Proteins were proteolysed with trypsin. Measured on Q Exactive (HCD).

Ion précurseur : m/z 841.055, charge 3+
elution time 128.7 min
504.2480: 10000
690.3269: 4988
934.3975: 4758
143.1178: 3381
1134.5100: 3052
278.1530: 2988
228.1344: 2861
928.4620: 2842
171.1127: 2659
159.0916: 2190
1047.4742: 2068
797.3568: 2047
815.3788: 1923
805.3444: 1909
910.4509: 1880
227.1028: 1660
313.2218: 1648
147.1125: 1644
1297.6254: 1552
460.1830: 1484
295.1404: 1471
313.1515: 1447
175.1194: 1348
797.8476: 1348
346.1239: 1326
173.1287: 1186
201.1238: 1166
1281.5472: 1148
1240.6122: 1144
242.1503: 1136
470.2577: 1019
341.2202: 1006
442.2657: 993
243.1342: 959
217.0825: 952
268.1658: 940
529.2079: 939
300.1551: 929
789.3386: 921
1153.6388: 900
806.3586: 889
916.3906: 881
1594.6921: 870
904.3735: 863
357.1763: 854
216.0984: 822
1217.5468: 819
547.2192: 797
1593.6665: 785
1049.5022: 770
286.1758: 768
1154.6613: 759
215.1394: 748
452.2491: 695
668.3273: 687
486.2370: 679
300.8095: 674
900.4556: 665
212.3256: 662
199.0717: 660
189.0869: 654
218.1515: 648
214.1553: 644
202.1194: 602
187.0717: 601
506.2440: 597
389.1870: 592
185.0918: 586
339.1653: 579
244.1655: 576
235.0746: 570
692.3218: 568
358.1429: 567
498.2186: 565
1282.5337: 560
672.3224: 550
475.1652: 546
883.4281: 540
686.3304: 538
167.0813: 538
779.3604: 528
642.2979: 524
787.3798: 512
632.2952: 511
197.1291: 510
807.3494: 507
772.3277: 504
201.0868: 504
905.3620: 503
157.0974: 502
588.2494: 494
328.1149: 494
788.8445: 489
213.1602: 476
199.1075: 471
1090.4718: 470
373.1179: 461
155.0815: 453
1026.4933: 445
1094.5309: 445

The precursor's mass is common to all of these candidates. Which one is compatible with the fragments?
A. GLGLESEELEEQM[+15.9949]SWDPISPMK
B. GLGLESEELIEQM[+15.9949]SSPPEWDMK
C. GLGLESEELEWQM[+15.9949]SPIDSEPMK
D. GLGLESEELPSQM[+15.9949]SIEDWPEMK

The peptide is GLGLESEELPSQM[+15.9949]SIEDWPEMK (D).

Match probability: 0.99
Fragment ions:
- 504.25: y4
- 690.33: y5
- 934.40: y7
- 143.12: a2
- 1134.51: y9
- 278.15: y2
- 228.13: b3
- 928.46: b9
- 171.11: b2
- 159.09: immonium W
- 1047.47: y8
- 797.36: y13++
- 815.38: b8
- 805.34: y6
- 910.45: b9-H2O
- 227.10: int. PE
- 313.22: a4
- 147.11: y1
- 460.18: int. PSQM[+15.9949]
- 295.14: int. PSQ-H2O
- 313.15: int. PSQ
- 346.12: int. ESE
- 173.13: int. SI-CO
- 201.12: int. SI
- 1281.55: y10
- 1240.61: b12
- 470.26: b5
- 341.22: b4
- 442.27: a5
- 243.13: int. LE
- 217.08: int. ES
- 300.16: int. GLE
- 916.39: y7-H2O
- 216.10: int. SQ
- 1217.55: y10-CH4SO
- 547.22: int. PSQM[+15.9949]S
- 215.14: int. LE-CO
- 452.25: b5-H2O
- 668.33: b7-H2O
- 486.24: y4-H2O
- 199.07: int. ES-H2O
- 189.09: int. ES-CO
- 389.19: y3-H2O
- 185.09: int. PS
- 235.07: int. M[+15.9949]S
- 358.14: int. PEM
- 672.32: y5-H2O
- 475.17: int. ESEE
- 686.33: b7
- 167.08: int. PS-H2O
- 787.38: a8
- 157.10: int. PS-CO
- 328.11: int. ESE-H2O
- 788.84: y13-NH3++
- 199.11: int. PE-CO
- 1094.53: b11-H2O